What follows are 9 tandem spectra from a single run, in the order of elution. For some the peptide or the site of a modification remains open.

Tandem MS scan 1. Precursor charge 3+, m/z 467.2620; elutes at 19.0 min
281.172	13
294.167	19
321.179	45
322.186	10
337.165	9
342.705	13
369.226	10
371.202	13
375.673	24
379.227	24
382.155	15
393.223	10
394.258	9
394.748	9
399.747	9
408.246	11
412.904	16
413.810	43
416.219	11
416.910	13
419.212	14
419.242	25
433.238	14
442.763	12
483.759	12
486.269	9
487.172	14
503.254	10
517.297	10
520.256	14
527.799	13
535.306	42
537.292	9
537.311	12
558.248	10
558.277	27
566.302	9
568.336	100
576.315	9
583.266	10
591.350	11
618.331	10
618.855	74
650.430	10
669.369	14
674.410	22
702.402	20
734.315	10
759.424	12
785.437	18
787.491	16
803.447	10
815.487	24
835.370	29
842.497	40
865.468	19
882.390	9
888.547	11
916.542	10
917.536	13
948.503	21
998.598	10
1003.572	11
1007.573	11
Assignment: ASNATLPPITVTSK (tentative, 60%)
Precursor neutral mass: 1398.764 Da
Fragment annotation:
517.297	y5-H2O
535.306	y5
558.277	b6
842.497	y8
865.468	b9
948.503	b10-H2O

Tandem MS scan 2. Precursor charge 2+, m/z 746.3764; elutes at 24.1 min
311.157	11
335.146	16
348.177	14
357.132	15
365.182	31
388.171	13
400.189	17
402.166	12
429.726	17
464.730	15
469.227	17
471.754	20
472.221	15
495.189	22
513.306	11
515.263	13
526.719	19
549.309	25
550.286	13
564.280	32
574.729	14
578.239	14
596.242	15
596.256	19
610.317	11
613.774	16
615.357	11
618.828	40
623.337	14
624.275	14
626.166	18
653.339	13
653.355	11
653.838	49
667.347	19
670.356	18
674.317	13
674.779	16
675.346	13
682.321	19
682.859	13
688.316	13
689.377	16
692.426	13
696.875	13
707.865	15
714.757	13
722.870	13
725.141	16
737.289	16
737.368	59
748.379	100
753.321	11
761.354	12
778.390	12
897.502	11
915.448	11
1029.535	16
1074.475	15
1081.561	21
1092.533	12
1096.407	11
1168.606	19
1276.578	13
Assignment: GEHGNTPLHLAMSK (good, 90%)
Modified residues: none
Explained intensity: 21%
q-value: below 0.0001
Protein match: 85/88 kDa calcium-independent phospholipase A2 (PLA2G6, O60733)
Precursor neutral mass: 1490.738 Da
Fragment annotation:
365.182	y3
472.221	b9++
495.189	b5
549.309	y5
564.280	b11++
578.239	b6-H2O
596.242	b6
653.339	y12++
737.368	precursor-H2O++
1168.606	y11

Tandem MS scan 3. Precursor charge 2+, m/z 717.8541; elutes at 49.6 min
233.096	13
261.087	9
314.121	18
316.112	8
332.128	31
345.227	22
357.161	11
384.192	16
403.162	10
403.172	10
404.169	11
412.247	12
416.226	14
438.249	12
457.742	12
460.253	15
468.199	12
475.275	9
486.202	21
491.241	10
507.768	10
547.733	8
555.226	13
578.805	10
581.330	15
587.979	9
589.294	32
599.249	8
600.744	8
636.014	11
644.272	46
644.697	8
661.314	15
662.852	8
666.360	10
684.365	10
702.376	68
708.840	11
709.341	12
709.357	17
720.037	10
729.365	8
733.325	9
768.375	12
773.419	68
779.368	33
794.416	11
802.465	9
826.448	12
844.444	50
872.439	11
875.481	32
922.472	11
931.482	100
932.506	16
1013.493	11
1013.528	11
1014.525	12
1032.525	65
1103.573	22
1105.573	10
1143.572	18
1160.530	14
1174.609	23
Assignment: EMAATSAAIEDAVR (firm, 99%)
Modified residues: none
Explained intensity: 60%
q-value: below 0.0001
Protein match: Huntingtin-interacting protein 1-related protein (HIP1R, O75146)
Precursor neutral mass: 1433.694 Da
Fragment annotation:
233.096	a2
261.087	b2
314.121	b3-H2O
316.112	int EDA
332.128	b3
345.227	y3
403.162	b4
460.253	y4
486.202	b5-H2O
507.768	y10-H2O++
578.805	y12-H2O++
589.294	y5
644.272	b7-H2O
684.365	y6-H2O
702.376	y6
708.840	precursor-H2O++
709.341	precursor-NH3++
733.325	b8
773.419	y7
826.448	y8-H2O
844.444	y8
931.482	y9
1014.525	y10-H2O
1032.525	y10
1103.573	y11
1174.609	y12

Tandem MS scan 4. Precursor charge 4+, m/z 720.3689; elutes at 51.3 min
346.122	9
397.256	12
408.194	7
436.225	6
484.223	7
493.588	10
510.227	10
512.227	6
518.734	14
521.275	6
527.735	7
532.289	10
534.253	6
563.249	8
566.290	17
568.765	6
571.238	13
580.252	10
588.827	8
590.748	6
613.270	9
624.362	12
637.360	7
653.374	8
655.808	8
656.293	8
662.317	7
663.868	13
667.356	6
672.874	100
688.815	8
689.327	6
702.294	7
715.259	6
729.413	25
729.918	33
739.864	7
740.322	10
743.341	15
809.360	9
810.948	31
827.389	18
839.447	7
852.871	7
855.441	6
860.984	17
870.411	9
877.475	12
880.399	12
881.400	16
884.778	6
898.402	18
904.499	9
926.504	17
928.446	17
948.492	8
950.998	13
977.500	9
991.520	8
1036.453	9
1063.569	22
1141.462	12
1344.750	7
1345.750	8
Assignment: VETVHC[Propionamide]SAC[Propionamide]SVYIPALHSSVQQHLK (good, 90%)
Modified residues: propionamide on C6 and propionamide on C9
Explained intensity: 53%
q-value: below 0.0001
Protein match: DBIRD complex subunit ZNF326 (ZNF326, Q5BKZ1)
Precursor neutral mass: 2877.446 Da
Fragment annotation:
397.256	y3
512.227	int TVHC[Propionamide]
527.735	b9-H2O++
532.289	y9++
566.290	b5
571.238	b10-H2O++
580.252	b10++
588.827	y10++
653.374	y5
663.868	y12-H2O++
672.874	y12++
702.294	b12-H2O++
729.413	y13++
729.918	y13++ isotope
809.360	b7-H2O
810.948	y14++
870.411	a8
880.399	b8-H2O
898.402	b8
926.504	y8
1063.569	y9
1141.462	b10-H2O
1344.750	y12
1345.750	y12 isotope

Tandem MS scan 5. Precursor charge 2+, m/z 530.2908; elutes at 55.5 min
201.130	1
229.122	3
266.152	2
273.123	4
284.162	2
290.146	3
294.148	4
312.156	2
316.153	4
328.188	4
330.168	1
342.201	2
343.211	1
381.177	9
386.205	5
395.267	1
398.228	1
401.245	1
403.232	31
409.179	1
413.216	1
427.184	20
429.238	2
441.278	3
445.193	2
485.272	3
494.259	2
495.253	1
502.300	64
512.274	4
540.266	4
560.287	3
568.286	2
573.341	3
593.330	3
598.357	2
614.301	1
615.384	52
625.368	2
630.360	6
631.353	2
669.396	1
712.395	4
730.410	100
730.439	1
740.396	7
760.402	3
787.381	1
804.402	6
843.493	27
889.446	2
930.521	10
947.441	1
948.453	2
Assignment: ESIDLVLDR (firm, 99%)
Modified residues: none
Explained intensity: 81%
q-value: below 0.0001
Protein match: Tubulin alpha-8 chain (TUBA8, Q9NY65)
Precursor neutral mass: 1058.567 Da
Fragment annotation:
273.123	y2-NH3
290.146	y2
312.156	b3-H2O
316.153	int SID
328.188	int DLV
330.168	b3
342.201	int IDL
386.205	y3-NH3
403.232	y3
427.184	b4-H2O
429.238	int SIDL
445.193	b4
485.272	y4-NH3
502.300	y4
540.266	b5-H2O
598.357	y5-NH3
615.384	y5
712.395	y6-H2O
730.410	y6
843.493	y7
930.521	y8

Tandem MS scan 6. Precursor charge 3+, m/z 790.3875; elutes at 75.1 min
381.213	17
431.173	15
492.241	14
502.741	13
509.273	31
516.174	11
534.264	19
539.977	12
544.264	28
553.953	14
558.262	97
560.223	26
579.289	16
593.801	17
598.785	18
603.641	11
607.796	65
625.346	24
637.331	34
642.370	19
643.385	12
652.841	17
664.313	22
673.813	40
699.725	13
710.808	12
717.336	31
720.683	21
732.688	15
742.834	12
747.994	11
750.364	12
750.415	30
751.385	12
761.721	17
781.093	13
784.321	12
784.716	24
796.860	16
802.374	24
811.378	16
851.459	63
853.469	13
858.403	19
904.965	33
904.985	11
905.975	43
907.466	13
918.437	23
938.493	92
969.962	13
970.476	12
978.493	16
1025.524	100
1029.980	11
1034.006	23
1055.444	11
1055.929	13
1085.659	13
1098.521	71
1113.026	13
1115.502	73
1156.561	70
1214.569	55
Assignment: [Gln->pyro-Glu]-QRFPLGGDDEVM[Oxidation]SSTLQQFSK (good, 90%)
Modified residues: cyclisation to pyroglutamate on the N-terminus and oxidation on M12
Explained intensity: 24%
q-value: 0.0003
Protein match: DCC-interacting protein 13-alpha (APPL1, Q9UKG1)
Precursor neutral mass: 2368.141 Da
Fragment annotation:
381.213	y3
492.241	y4-NH3
509.273	y4
625.346	b5
637.331	y5
750.415	y6
851.459	y7
938.493	y8
1025.524	y9

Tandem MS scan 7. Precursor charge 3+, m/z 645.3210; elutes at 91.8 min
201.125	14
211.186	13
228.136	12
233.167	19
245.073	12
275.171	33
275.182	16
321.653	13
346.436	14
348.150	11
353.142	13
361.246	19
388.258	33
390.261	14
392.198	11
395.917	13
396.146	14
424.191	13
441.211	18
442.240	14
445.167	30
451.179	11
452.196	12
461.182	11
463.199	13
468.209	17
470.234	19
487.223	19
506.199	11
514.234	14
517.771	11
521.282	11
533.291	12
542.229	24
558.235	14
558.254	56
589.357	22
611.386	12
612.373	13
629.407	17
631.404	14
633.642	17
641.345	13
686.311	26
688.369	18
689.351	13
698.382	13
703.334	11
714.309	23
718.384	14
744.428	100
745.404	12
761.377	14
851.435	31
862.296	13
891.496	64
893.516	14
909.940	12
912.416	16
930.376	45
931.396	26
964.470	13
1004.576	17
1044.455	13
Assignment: SENNLQEDLFDQILAGK (firm, 99%)
Modified residues: none
Explained intensity: 38%
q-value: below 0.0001
Protein match: Serine/threonine-protein kinase DCLK2 (DCLK2, Q8N568)
Precursor neutral mass: 1932.941 Da
Fragment annotation:
275.171	y3
388.258	y4
445.167	b4
470.234	int NNLQ
558.254	b5
612.373	y6-NH3
629.407	y6
686.311	b6
744.428	y7
745.404	y13++
891.496	y8
930.376	b8
1004.576	y9

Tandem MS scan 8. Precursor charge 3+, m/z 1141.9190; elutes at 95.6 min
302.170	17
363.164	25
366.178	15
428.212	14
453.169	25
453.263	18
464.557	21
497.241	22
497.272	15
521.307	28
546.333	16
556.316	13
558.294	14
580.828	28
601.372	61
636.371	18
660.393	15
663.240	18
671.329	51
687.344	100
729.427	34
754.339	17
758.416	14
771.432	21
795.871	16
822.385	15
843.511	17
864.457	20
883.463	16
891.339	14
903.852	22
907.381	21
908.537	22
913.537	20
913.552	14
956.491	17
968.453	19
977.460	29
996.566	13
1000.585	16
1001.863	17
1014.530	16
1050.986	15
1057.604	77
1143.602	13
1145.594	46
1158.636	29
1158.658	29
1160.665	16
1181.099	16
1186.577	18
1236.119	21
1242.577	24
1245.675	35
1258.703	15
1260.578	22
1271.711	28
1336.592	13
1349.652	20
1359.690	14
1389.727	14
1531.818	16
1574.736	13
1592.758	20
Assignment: FSGAPNLPVYVVDC[Propionamide]SSSGTSILTGSAIQVQNIK (good, 90%)
Modified residues: propionamide on C14
Explained intensity: 37%
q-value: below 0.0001
Protein match: Structural maintenance of chromosomes flexible hinge domain-containing protein 1 (SMCHD1, A6NHR9)
Precursor neutral mass: 3422.735 Da
Fragment annotation:
302.170	int TSI
363.164	b4
521.307	int PNLPV
601.372	y5
636.371	y12++
687.344	b7
729.427	y6
883.463	b9
913.552	y8
1000.585	y9
1057.604	y10
1145.594	b11
1158.658	y11
1181.099	y23-NH3++
1271.711	y12
1359.690	b13

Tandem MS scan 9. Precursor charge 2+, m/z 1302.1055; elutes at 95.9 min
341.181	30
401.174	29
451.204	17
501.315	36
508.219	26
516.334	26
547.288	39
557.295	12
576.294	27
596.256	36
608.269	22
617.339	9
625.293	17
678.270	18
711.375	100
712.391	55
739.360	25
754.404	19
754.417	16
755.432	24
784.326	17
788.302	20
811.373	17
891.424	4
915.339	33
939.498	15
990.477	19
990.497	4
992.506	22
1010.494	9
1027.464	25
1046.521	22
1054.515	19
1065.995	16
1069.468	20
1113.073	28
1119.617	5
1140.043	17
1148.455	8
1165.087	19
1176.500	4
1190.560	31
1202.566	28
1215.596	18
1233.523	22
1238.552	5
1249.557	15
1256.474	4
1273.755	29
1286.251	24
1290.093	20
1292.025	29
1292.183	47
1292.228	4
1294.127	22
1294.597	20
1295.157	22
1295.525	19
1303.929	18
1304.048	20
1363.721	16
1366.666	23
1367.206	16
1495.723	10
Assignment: EGQNPVWSEEFVFDDLPPDINR (good, 90%)
Modified residues: none
Explained intensity: 17%
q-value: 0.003
Protein match: Ras GTPase-activating protein 1 (RASA1, P20936)
Precursor neutral mass: 2602.196 Da
Fragment annotation:
508.219	b5-H2O
608.269	b6-NH3
625.293	b6
711.375	y6
811.373	b7
939.498	y8
1027.464	b9
1054.515	y9

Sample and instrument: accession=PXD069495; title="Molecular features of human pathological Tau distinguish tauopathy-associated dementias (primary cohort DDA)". The sample comes from Homo sapiens. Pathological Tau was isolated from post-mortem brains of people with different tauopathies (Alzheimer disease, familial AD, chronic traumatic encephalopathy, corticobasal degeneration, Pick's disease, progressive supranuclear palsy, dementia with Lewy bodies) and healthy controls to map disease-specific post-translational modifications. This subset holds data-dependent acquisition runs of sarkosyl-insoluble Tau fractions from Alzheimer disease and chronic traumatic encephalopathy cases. Conditions of this sample: material: cerebral cortex; clinical group: chronic traumatic encephalopathy; extract: sarkosyl-insoluble fraction. Enzyme used for proteolysis: trypsin. Run on timsTOF Pro.